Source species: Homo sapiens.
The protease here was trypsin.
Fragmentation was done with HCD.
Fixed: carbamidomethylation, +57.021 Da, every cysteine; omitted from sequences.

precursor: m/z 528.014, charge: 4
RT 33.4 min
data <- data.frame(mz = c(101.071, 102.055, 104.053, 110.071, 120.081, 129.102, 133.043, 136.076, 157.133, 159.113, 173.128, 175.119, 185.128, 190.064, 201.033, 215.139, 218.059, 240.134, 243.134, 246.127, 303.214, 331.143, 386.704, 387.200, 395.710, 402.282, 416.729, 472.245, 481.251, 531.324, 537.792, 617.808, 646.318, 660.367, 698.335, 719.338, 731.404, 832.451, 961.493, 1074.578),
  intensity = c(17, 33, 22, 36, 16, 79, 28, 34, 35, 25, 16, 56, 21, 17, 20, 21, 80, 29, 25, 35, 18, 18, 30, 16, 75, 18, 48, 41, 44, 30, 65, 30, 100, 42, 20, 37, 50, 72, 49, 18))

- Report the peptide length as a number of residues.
  Length: 18 residues.

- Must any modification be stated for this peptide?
  No, nothing to report.

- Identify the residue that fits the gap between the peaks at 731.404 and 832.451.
  The separation is 101.047, consistent with threonine (T) at residue mass 101.048.

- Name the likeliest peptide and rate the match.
  KKMEDSVGCLETAEEVKR (firm)

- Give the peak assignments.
  m/z 175.119: y1
m/z 303.214: y2
m/z 402.282: y3
m/z 531.324: y4
m/z 660.367: y5
m/z 731.404: y6
m/z 832.451: y7
m/z 416.729: y7 2+
m/z 961.493: y8
m/z 481.251: y8 2+
m/z 1074.578: y9
m/z 537.792: y9 2+
m/z 617.808: y10 2+
m/z 646.318: y11 2+
m/z 129.102: b2 2+
m/z 719.338: b6
m/z 472.245: y8-H2O 2+
m/z 190.064: internal GC-CO
m/z 215.139: internal LE-CO
m/z 218.059: internal GC
m/z 243.134: internal LE
m/z 331.143: internal GCL
m/z 102.055: imm. E
m/z 104.053: imm. M
m/z 133.043: imm. C(cam)

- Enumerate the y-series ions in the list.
  y1, y2, y3, y4, y5, y6, y7, y8, y9, y10 and y11.

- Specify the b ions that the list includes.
  b2 and b6.

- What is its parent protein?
  Myosin-9 (MYH9, P35579), residues 1371 to 1388.